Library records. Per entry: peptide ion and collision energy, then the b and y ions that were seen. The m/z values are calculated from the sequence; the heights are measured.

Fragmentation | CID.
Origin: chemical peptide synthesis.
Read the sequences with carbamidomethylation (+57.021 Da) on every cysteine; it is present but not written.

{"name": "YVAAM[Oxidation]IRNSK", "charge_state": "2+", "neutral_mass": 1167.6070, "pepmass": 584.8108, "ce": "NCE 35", "mz": [453.745, 906.483, 263.139, 835.445, 617.373, 764.408, 503.279, 504.289, 334.176, 1022.509, 418.226, 821.434, 348.188, 935.477, 511.758, 234.145, 405.213, 665.333, 382.708, 1005.551], "intensity": [100, 86, 28, 28, 21, 20, 19, 19, 17, 12, 9, 9, 6, 6, 5, 4, 4, 4, 2, 2], "ann": ["y8++", "y8", "b2", "y7", "y5", "y6", "y9++", "y4", "b3", "b9", "y7++", "b7", "y3", "b8", "b9++", "y2", "b4", "b6", "y6++", "y9"]}

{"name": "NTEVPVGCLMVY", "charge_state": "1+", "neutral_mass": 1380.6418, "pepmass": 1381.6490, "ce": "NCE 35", "mz": [1200.575, 938.447, 1101.507, 1037.516, 970.466, 857.382, 444.209, 640.330, 1166.558, 541.262, 742.326], "intensity": [100, 77, 27, 13, 10, 4, 2, 2, 2, 1, 1], "ann": ["b11", "y8", "b10", "y9", "b9", "b8", "b4", "b6", "y10", "b5", "y6"]}

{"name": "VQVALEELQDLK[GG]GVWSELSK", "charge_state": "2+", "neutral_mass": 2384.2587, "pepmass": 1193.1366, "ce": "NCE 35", "mz": [905.473, 749.383, 1147.611, 1375.722, 1260.695, 1636.891, 1480.801, 1503.780, 1616.864, 563.304, 882.493, 1125.579, 1238.663, 1079.573, 1745.907, 769.409, 1010.552, 848.451, 1030.039, 1822.970, 994.520, 1874.949, 1988.033, 476.271, 1120.084, 1537.822, 1910.002, 511.324, 640.366, 937.978, 1143.602, 347.229, 752.394, 1076.568], "intensity": [100, 58, 44, 42, 32, 31, 30, 25, 22, 21, 20, 20, 20, 19, 16, 15, 13, 12, 12, 12, 11, 11, 8, 5, 5, 4, 4, 3, 3, 3, 3, 2, 2, 1], "ann": ["y8", "y6", "y9", "y11", "y10", "b14", "b12", "y12", "y13", "y5", "b8", "b10", "b11", "y18++", "y14", "b7", "b9", "y7", "y17++", "b15", "y16++", "y15", "y16", "y4", "b19++", "b13", "b16", "b5", "b6", "y15++", "y19++", "y3", "y12++", "b18++"]}

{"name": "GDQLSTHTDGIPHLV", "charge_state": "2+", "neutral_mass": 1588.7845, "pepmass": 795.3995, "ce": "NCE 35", "mz": [1125.517, 736.860, 680.318, 465.282, 709.375, 955.412, 635.388, 750.414, 1176.601, 988.521, 1089.569, 851.462, 645.346, 739.337, 840.385, 1012.433, 301.114, 368.229, 588.804, 766.889, 1222.570, 414.198, 578.366, 611.789, 1289.685, 1359.629], "intensity": [100, 79, 55, 52, 22, 17, 10, 10, 10, 8, 8, 7, 6, 6, 5, 4, 3, 3, 3, 3, 3, 2, 2, 2, 1, 1], "ann": ["b11", "b14++", "b13++", "y4", "y13++", "b9", "y6", "y7", "y11", "y9", "y10", "y8", "y12++", "b7", "b8", "b10", "b3", "y3", "y11++", "y14++", "b12", "b4", "y5", "b12++", "y12", "b13"]}

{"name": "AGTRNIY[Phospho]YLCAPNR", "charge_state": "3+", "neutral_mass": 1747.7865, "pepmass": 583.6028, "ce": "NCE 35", "mz": [617.282, 566.763, 386.215, 510.221, 457.252, 646.778, 682.297, 730.366, 1019.435, 309.145, 428.689, 365.687, 893.430, 1132.519, 856.371, 447.219, 568.733, 613.342, 787.845, 810.871, 839.382], "intensity": [100, 73, 49, 47, 44, 41, 31, 18, 17, 13, 13, 10, 9, 9, 8, 6, 6, 4, 2, 1, 1], "ann": ["y5", "b9++", "y3", "b8++", "y4", "b10++", "y10++", "y6", "b8", "y5++", "b7++", "y6++", "y7", "b9", "b7", "y7++", "y8++", "b6", "b13++", "y12++", "y13++"]}

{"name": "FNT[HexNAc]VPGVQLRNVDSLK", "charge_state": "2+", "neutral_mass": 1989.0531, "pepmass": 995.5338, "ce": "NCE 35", "mz": [1325.754, 663.380, 1643.839, 347.229, 1072.611, 712.915, 462.256, 865.939, 1528.812, 831.468, 944.552, 864.978, 1228.701, 675.367, 762.367, 922.000, 1424.822, 715.375, 764.910, 922.481, 1171.679, 665.314, 918.457, 1315.700, 1730.871, 1843.955], "intensity": [100, 38, 25, 20, 11, 8, 6, 6, 6, 5, 5, 4, 4, 3, 3, 3, 3, 2, 2, 2, 2, 1, 1, 1, 1, 1], "ann": ["y12", "y12++", "b13", "y3", "y9", "y13++", "y4", "b14++", "b12", "y7", "y8", "y14++", "y11", "y6", "b5", "y15++", "y13", "b11++", "b12++", "b15++", "y10", "b4", "b7", "b10", "b14", "b15"]}

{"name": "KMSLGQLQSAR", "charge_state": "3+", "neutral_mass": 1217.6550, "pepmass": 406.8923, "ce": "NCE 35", "mz": [461.247, 333.188, 379.715, 645.339, 443.744, 380.209, 323.173, 287.669, 574.331, 231.127, 460.259, 517.280, 487.260, 246.156, 758.423, 545.787, 260.143, 351.698, 480.267, 522.779, 759.411, 175.119, 347.175, 259.144, 436.751, 167.098, 130.575], "intensity": [100, 69, 68, 49, 43, 42, 33, 29, 27, 13, 13, 13, 12, 10, 9, 8, 6, 5, 5, 5, 5, 4, 4, 3, 3, 2, 1], "ann": ["y4", "y3", "b7++", "b6", "b8++", "y7++", "b6++", "y5++", "y5", "y4++", "b4", "b5", "b9++", "y2", "b7", "y10++", "b2", "y6++", "y9++", "b10++", "y7", "y1", "b3", "b5++", "y8++", "y3++", "b2++"]}

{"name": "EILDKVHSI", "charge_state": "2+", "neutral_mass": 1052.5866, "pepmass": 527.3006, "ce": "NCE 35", "mz": [461.753, 811.467, 471.245, 698.408, 406.237, 583.356, 219.134, 243.134, 835.467, 356.218, 462.779, 418.237, 455.261, 349.695, 922.499, 599.340, 292.182], "intensity": [100, 85, 66, 58, 51, 34, 30, 25, 25, 22, 22, 19, 13, 6, 4, 3, 1], "ann": ["b8++", "y7", "b4", "b6", "y7++", "y5", "y2", "b2", "b7", "b3", "y8++", "b7++", "y4", "y6++", "b8", "b5", "y5++"]}

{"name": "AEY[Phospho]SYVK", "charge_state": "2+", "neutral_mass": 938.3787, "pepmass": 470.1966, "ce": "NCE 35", "mz": [739.306, 201.087, 434.678, 496.277, 444.117, 868.349, 147.113, 793.280, 246.181, 409.245, 694.212, 531.149], "intensity": [100, 20, 9, 9, 8, 7, 4, 4, 3, 2, 2, 1], "ann": ["y5", "b2", "y6++", "y4", "b3", "y6", "y1", "b6", "y2", "y3", "b5", "b4"]}

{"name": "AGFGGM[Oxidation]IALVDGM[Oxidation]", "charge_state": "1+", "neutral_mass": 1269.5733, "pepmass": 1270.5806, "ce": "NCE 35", "mz": [933.486, 1048.513, 834.418, 721.334, 1105.535, 650.297, 1142.522, 621.291, 537.213, 550.254, 734.375, 938.432, 995.454, 437.170, 881.411], "intensity": [100, 54, 44, 23, 15, 13, 11, 8, 4, 4, 4, 3, 3, 2, 2], "ann": ["b10", "b11", "b9", "b8", "b12", "b7", "y11", "y6", "b6", "y5", "y7", "y9", "y10", "y4", "y8"]}

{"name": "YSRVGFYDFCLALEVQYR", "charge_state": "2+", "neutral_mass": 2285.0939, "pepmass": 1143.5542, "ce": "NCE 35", "mz": [1298.656, 988.452, 1721.799, 565.309, 1413.683, 878.473, 1018.507, 1576.746, 1780.836, 807.436, 1135.521, 1479.673, 1592.757, 1879.905, 991.557, 1151.588, 873.425, 1408.635, 1820.868, 407.204, 694.352, 1723.815, 1948.926, 466.241, 710.362, 890.922, 1062.023, 1295.551, 861.403, 1056.498], "intensity": [100, 98, 19, 14, 9, 7, 7, 7, 7, 6, 6, 6, 6, 6, 5, 5, 4, 4, 4, 3, 3, 3, 3, 2, 2, 2, 2, 2, 1, 1], "ann": ["y10", "b8", "b14", "y4", "y11", "y7", "y16++", "y12", "y14", "y6", "b9", "b12", "b13", "y15", "y8", "y9", "b7", "b11", "b15", "b3", "y5", "y13", "b16", "y3", "b6", "y14++", "y17++", "b10", "b14++", "b17++"]}

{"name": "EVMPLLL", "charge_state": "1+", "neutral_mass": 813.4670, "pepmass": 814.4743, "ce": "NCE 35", "mz": [683.380, 455.323, 586.363, 570.296, 245.186, 457.212], "intensity": [100, 83, 21, 10, 2, 1], "ann": ["b6", "y4", "y5", "b5", "y2", "b4"]}